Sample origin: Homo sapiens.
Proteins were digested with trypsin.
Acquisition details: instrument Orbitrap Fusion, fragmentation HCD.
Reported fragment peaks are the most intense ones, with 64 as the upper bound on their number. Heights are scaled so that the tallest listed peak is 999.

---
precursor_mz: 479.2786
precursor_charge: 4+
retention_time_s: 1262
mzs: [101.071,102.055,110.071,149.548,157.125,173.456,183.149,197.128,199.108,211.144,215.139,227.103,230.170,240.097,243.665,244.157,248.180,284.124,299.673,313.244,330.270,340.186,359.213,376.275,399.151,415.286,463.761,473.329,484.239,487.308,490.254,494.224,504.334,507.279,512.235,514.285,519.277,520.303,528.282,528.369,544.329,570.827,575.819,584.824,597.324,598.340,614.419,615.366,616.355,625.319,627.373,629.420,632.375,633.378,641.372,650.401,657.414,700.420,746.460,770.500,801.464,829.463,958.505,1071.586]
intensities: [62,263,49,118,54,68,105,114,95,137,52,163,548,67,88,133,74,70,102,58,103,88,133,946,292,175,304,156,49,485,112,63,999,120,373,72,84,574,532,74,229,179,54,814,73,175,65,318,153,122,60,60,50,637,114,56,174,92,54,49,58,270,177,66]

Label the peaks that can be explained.
y1 376.28 | y2 504.33 | y3 633.38 | y4 746.46 | b2 211.14 | b3 340.19 | b5 512.24 | b6 625.32 | b8++ 520.30 | b9++ 584.82 | b10++ 641.37 | y2-NH3 487.31 | y2-NH3++ 244.16 | y3-H2O 615.37 | y3-NH3 616.36 | b5-H2O 494.22 | b9-H2O++ 575.82 | a2 183.15 | a5 484.24 | a6 597.32 | internal PE-CO 199.11 | internal PE 227.10 | internal PEG 284.12 | internal PEGD 399.15 | internal GK(tmt) 415.29 | internal LGK(tmt) 528.37 | internal GK(tmt)E 544.33 | internal LGK(tmt)E 657.41 | Q immonium 101.07 | E immonium 102.06 | tag ion 230.17

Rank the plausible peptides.
LPEGDLGK(tmt)EIEQK(tmt)
Confidence: 98%

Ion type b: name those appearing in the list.
b2, b3, b5, b6, b8, b9 and b10.

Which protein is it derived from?
Eukaryotic translation initiation factor 5A-1 (EIF5A, P63241), residues 114 to 126; number of other genes with the same peptide: 1.

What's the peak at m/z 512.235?
The peak at m/z 512.235 belongs to b5, i.e. the first 5 residues (LPEGD), charge 1+.